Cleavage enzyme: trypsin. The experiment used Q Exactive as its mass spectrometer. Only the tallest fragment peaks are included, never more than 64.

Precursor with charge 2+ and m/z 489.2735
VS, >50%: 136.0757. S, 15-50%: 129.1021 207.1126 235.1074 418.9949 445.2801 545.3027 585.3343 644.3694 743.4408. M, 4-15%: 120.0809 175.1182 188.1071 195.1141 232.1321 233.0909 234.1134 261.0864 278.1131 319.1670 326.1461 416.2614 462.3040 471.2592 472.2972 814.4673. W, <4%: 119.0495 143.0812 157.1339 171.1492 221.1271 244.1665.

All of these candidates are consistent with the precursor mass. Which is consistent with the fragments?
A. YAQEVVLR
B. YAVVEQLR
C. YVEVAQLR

B

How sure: 0.99
Peak annotations: 136.0757 = Imm-Y; 175.1182 = y1; 207.1126 = a2; 235.1074 = b2; 416.2614 = y3; 545.3027 = y4; 644.3694 = y5; 743.4408 = y6; 814.4673 = y7